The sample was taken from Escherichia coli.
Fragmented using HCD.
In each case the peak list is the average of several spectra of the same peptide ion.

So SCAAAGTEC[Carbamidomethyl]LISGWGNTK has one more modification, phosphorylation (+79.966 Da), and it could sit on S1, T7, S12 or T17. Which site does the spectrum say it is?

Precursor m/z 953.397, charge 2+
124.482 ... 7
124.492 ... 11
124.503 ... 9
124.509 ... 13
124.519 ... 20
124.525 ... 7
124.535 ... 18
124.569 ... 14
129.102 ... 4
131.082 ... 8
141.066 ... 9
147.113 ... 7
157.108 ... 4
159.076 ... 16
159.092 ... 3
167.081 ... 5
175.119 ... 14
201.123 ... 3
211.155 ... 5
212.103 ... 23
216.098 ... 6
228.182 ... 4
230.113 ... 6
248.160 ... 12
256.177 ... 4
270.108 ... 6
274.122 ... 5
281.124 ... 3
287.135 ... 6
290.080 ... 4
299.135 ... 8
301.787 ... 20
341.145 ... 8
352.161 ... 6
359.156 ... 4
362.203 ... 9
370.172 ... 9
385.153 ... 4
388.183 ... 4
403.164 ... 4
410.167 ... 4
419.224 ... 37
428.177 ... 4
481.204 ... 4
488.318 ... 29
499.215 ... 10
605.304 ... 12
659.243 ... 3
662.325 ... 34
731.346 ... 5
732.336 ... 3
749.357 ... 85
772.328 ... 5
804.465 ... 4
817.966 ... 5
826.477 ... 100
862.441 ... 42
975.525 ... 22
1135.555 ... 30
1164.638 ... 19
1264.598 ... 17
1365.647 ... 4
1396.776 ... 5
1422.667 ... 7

When tested against y(12) at 1365.647 and y(13) at 1422.667, the placement at S1 holds and the placement at T7 does not. Take y(7) at 749.357, y(8) at 862.441 and y(10) at 1135.555: this evidence fits S1 and not S12. Ion evidence (y(4) at 419.224, y(7) at 749.357 and y(8) at 862.441) fits S1, not T17. Answer: S1 (S[Phospho]CAAAGTEC[Carbamidomethyl]LISGWGNTK).

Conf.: confident
Fragment matches:
749.357  y(7)
862.441  y(8)
419.224  y(4)
662.325  y(6)
1135.555  y(10)
212.103  internal AGT-H2O
975.525  y(9)
1264.598  y(11)
159.076  internal GT
248.160  y(2)
605.304  y(5)
141.066  internal GT-H2O
362.203  y(3)
131.082  internal GT-CO
1422.667  y(13)
147.113  y(1)
230.113  internal AGT
216.098  internal NT
274.122  internal C[Carbamidomethyl]L
731.346  y(7)-H2O
1365.647  y(12)
129.102  y(1)-H2O
403.164  internal EC[Carbamidomethyl]L
359.156  internal AGTE
290.080  internal EC[Carbamidomethyl]
385.153  internal EC[Carbamidomethyl]L-H2O
159.092  imm. W
732.336  y(7)-NH3
201.123  internal IS